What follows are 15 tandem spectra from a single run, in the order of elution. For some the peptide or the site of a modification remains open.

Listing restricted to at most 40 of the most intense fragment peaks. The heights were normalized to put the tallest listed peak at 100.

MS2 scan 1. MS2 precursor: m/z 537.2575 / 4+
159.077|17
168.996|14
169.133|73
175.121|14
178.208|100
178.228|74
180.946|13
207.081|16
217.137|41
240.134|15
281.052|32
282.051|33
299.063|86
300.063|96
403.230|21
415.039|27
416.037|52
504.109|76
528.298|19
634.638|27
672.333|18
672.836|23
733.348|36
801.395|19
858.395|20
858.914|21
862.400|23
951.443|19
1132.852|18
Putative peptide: LMGEDEKPAAK[GG]ENSEGAGAK (85%) or LMGEDEK[GG]PAAKENSEGAGAK (5%)
The doubt is over which residue is modified.
Mass error: +0.0 ppm
Protein match: Prefoldin subunit 2 (PFDN2, Q9UHV9)
Organism: Homo sapiens
Ion assignments for the leading candidate:
y5 403.230
y8 733.348
y9 862.400
y13^2 672.333
y18^2 951.443
y18^3 634.638
a2 217.137
y13^2 13C 672.836

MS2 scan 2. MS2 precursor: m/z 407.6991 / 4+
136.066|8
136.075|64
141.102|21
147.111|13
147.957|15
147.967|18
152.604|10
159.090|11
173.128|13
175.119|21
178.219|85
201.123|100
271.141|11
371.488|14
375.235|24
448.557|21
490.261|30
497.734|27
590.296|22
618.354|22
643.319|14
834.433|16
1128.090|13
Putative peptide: DLYK[GG]C[Carbamidomethyl]SEKDSIR (99%)
Mass error: +0.1 ppm
Protein match: Protein unc-45 homolog A (UNC45A, Q9H3U1)
Organism: Homo sapiens
Ion assignments:
y1 175.119
y3 375.235
y4 490.261
y5 618.354
y7 834.433
y8^2 497.734
a2 201.123
imm. Y 136.075

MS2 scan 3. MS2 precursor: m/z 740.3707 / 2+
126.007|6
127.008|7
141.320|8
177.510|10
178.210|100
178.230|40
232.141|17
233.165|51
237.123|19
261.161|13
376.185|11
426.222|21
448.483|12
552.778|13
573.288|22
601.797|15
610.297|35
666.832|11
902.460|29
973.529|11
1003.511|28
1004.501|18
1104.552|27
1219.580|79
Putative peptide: FIDTTSK[GG]FGHGR (99%)
Mass error: +0.1 ppm
Ion assignments:
y2 232.141
y4 426.222
y5 573.288
y7 902.460
y8 1003.511
y9 1104.552
y9^2 552.778
y10 1219.580
y10^2 610.297
y11^2 666.832
b2 261.161
b3 376.185
a2 233.165

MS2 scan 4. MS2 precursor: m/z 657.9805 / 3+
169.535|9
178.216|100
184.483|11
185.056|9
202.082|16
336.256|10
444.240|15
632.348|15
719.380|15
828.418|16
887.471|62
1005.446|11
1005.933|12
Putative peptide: NSDPWAASQQPASSAGK[GG]R (90%)
Mass error: +0.1 ppm
Protein match: Epsin-2 (EPN2, O95208)
Organism: Homo sapiens
Ion assignments:
y5 632.348
y6 719.380
y8 887.471
y8^2 444.240
y15^2 828.418
b2 202.082
b2-NH3 185.056

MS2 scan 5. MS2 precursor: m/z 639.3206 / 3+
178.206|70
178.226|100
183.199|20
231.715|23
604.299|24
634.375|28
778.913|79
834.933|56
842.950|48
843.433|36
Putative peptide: AC[Carbamidomethyl]QC[Carbamidomethyl]EGK[GG]DNRIPLLK (50%) or AC[Carbamidomethyl]QC[Carbamidomethyl]EGKDNRIPLLK[GG] (10%) or none of these (40%)
The doubt is over which residue is modified.
Ion assignments for the leading candidate:
y10^2 634.375
y12^2 778.913
y13^2 842.950

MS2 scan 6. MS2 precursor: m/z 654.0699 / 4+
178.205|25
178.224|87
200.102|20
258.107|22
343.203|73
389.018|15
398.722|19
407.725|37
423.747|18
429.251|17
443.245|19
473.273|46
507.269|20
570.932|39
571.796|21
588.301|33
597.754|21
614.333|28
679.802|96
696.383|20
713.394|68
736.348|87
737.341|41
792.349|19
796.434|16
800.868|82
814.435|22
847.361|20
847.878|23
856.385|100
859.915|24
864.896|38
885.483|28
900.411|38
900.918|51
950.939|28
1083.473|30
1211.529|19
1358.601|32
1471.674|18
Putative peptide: K[GG]KDQVTAQEIFQDNHEDGPTAK (55%) or KK[GG]DQVTAQEIFQDNHEDGPTAK (45%)
The doubt is over which residue is modified.
Protein match: X-ray repair cross-complementing protein 5 (XRCC5, P13010)
Organism: Homo sapiens
Ion assignments for the leading candidate:
y5 473.273
y6 588.301
y10 1083.473
y11 1211.529
y12 1358.601
y12^2 679.802
y13 1471.674
y13^2 736.348
y14^2 800.868
y15^2 864.896
y16^2 900.411
y17^2 950.939
b4 614.333
b5 713.394
b6 814.435
b6^2 407.725
b7 885.483
b7^2 443.245
b8^2 507.269
b9^2 571.796
y11-NH3^2 597.754
y14-NH3^2 792.349
y15-NH3^2 856.385
b6-H2O 796.434
b6-H2O^2 398.722
int AQ 200.102
int QE 258.107
y16^2 13C 900.918

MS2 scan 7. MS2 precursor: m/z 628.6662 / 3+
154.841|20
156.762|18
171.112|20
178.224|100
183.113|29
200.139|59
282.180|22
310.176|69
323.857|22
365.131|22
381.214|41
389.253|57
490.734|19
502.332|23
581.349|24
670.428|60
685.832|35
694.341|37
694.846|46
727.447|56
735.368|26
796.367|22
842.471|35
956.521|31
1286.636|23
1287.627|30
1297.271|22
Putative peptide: QVVAVTGDGTNDGPALK[GG]K (85%) or QVVAVTGDGTNDGPALKK[GG] (5%)
The doubt is over which residue is modified.
Mass error: +1.0 ppm
Ion assignments for the leading candidate:
y2 389.253
y3 502.332
y5 670.428
y6 727.447
y7 842.471
y8 956.521
y12 1286.636
y13^2 694.341
y13-NH3^2 685.832
y14-NH3^2 735.368
b3-NH3 310.176
b4-NH3 381.214
a2 200.139
int VA 171.112
int PAL 282.180
y13^2 13C 694.846

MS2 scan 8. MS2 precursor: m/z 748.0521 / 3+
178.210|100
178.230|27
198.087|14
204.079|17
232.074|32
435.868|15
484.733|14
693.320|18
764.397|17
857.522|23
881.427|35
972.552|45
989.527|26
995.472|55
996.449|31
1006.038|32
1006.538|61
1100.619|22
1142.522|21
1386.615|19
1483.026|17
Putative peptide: AC[Carbamidomethyl]PRPEGLNFQDLK[GG]NQLK (85%) or none of these (15%)
Mass error: +0.9 ppm
Protein match: Replication protein A 32 kDa subunit (RPA2, P15927)
Organism: Homo sapiens
Ion assignments:
y6 857.522
y7 972.552
y8 1100.619
y16^2 1006.038
b2 232.074
b8 881.427
b9 995.472
b10 1142.522
b12^2 693.320
a2 204.079
y16^2 13C 1006.538

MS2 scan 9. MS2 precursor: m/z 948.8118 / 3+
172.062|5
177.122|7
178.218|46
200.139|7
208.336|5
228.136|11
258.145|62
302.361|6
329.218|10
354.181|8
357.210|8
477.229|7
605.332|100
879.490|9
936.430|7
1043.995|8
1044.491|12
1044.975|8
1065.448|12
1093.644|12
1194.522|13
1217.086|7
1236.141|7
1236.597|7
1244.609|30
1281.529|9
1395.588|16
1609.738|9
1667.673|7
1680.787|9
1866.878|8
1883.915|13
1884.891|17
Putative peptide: SGLVPQQIK[GG]VATLNSEEESDPPTYK (90%)
Mass error: -1.9 ppm
Protein match: Vigilin (HDLBP, Q00341)
Organism: Homo sapiens
Ion assignments:
y5 605.332
y8 936.430
y10 1194.522
y11 1281.529
y12 1395.588
y14 1609.738
y15 1680.787
y21^2 1244.609
b3 258.145
b4 357.210
a4 329.218
int LN-CO 200.139
int LN 228.136

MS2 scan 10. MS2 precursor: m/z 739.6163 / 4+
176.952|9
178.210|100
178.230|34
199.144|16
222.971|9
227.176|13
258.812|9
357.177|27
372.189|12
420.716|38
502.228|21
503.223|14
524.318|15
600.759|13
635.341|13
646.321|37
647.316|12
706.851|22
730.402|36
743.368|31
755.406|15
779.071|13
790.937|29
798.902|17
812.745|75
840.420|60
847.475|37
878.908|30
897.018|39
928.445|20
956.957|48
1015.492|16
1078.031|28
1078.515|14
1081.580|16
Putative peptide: QDLYPALK[GG]GVNTVFHC[Carbamidomethyl]ASPPPSSNNK (90%)
Mass error: +0.5 ppm
Protein match: Sterol-4-alpha-carboxylate 3-dehydrogenase, decarboxylating (NSDHL, Q15738)
Organism: Homo sapiens
Ion assignments:
y6 646.321
y7 743.368
y7^2 372.189
y8 840.420
y8^2 420.716
y16^2 878.908
y17^2 928.445
y18^2 956.957
y19^2 1078.031
y22^3 812.745
b3 357.177
b4-H2O 502.228
b4-NH3 503.223
int PALK[GG] 524.318

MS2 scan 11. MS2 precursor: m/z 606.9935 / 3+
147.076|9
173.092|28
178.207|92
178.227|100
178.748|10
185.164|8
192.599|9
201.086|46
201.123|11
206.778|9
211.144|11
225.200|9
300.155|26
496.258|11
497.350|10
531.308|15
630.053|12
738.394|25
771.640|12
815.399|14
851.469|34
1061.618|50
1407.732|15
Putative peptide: AEVLSEEPILK[GG]WYK (90%)
Mass error: +1.3 ppm
Protein match: eIF5-mimic protein 2 (BZW1, Q7L1Q6)
Organism: Homo sapiens
Ion assignments:
y3 496.258
y4 738.394
y5 851.469
y7 1061.618
y7^2 531.308
b2 201.086
b3 300.155
y2-NH3^2 147.076
a2 173.092
int LS 201.123
int PI 211.144

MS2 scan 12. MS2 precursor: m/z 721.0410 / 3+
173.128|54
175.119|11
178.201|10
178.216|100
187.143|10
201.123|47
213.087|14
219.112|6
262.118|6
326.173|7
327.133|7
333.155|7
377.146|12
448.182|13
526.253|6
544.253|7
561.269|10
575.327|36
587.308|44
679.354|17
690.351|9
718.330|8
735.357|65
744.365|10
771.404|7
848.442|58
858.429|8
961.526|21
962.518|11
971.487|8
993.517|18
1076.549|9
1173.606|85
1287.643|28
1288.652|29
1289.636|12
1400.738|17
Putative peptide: SLIDNFALNPDILC[Carbamidomethyl]SAK[GG]R (99%)
Mass error: +0.7 ppm
Protein match: Telomere-associated protein RIF1 (RIF1, Q5UIP0)
Organism: Homo sapiens
Ion assignments:
y1 175.119
y4 575.327
y5 735.357
y6 848.442
y7 961.526
y8 1076.549
y9 1173.606
y9^2 587.308
y10 1287.643
y11 1400.738
b2 201.123
b6 690.351
y5-NH3 718.330
y14-NH3^2 858.429
b5-NH3 526.253
b7-NH3 744.365
b9-NH3 971.487
a2 173.128
int PD 213.087
int FA 219.112
int NF 262.118
int PDI 326.173
int NPD 327.133
int NFA 333.155
int DNF 377.146
int DNFA 448.182
y10 13C 1288.652

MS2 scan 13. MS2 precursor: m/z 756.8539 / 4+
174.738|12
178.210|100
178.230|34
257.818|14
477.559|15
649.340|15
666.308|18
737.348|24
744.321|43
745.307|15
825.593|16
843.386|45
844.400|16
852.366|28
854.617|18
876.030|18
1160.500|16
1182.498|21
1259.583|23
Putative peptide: RELDDDVTESVK[GG]DLLSNEDAADDAFK (90%)
Mass error: +0.7 ppm
Protein match: Sodium-dependent neutral amino acid transporter B(0)AT2 (SLC6A15, Q9H2J7)
Organism: Homo sapiens
Ion assignments:
y6 666.308
y7 737.348
y8 852.366
y11 1182.498
b6 744.321
b7 843.386
b10 1160.500
b11 1259.583

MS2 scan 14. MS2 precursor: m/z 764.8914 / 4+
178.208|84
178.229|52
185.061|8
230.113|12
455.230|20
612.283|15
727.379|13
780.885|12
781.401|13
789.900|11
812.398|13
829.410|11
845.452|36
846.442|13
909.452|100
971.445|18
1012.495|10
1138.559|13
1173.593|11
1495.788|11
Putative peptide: EM[Oxidation]LK[GG]LLDFGSLSNLQVTQPTVGM[Oxidation]NFK (90%)
Mass error: +0.2 ppm
Protein match: Small ribosomal subunit protein eS17 (RPS17, P08708)
Organism: Homo sapiens
Ion assignments:
y5 612.283
y7 812.398
y8 909.452
y8^2 455.230
y10 1138.559
b13^2 789.900
b14^2 846.442
y8-CH4SO 845.452
b5-H2O 727.379
b13-H2O^2 780.885
int TQ 230.113

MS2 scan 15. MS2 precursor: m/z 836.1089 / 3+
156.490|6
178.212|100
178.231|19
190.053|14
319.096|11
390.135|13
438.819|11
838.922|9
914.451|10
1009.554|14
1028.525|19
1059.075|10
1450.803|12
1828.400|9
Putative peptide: [Acetyl]-M[Oxidation]EAVLNELVSVEDLLKFEK[GG]K (30%) or [Acetyl]-M[Oxidation]EAVLNELVSVEDLLK[GG]FEKK (25%) or none of these (45%)
The doubt is over which residue is modified.
Ion assignments for the leading candidate:
y16^2 1009.554
b1 190.053
b2 319.096
b3 390.135

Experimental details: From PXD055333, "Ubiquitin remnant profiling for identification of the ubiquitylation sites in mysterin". This one is from Homo sapiens. Recorded for this sample: strain: HEK293T; material: cells; extract: K-ε-GG ubiquitin remnant peptide enrichment. Proteins were digested with trypsin. Spectra from Orbitrap Fusion Lumos, fragmentation method HCD.